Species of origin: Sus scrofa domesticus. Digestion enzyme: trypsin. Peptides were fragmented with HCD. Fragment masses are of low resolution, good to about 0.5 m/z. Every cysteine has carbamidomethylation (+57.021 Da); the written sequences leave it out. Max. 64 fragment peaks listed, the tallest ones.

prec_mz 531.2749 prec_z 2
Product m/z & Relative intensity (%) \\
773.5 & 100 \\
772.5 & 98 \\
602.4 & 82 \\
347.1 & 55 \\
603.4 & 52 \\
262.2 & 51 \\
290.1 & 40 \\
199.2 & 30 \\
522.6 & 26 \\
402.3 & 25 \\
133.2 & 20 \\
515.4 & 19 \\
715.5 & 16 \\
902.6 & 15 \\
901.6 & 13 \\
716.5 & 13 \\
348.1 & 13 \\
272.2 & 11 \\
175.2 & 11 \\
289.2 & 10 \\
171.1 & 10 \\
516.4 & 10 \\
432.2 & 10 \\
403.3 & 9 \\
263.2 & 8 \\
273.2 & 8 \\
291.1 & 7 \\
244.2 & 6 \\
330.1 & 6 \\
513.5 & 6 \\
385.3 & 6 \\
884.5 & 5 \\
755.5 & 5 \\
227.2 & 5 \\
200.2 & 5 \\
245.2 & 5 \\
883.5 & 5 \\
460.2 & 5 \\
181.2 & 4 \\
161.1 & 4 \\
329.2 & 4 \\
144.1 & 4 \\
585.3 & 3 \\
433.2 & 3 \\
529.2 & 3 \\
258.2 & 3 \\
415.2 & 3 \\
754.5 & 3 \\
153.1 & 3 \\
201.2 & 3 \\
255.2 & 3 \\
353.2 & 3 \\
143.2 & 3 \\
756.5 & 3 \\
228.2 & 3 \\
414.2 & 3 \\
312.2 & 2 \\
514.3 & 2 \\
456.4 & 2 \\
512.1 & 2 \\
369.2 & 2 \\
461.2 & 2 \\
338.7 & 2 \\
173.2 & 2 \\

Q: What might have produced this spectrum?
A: CEGLSILNR
Chance of being right: 99%

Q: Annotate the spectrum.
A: {"b7": 773.5, "y7": 772.5, "y5": 602.4, "b3": 347.1, "a2": 262.2, "b2": 290.1, "precursor-H2O++": 522.6, "y3": 402.3, "a1": 133.2, "y4": 515.4, "y6": 715.5, "y8": 901.6, "y2-NH3 or b2-H2O": 272.2, "y1": 175.2, "y2": 289.2, "y3 13C": 403.3, "y3-NH3": 385.3, "y8-NH3": 884.5, "y8-H2O": 883.5, "b4": 460.2, "b3-H2O": 329.2, "y5-NH3": 585.3, "b5-H2O": 529.2, "y4++": 258.2, "y7-H2O": 754.5}

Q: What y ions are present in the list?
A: y1, y2, y3, y4, y5, y6, y7 and y8.

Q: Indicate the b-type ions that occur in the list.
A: b2, b3, b4 and b7.

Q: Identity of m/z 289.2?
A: The identity of the m/z 289.2 peak is y2: the last 2 residues (NR), charge 1+.

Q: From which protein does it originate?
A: Major seminal plasma glycoprotein PSP-I (P35495), residues 95 to 103; it is shared, with other genes numbering 3.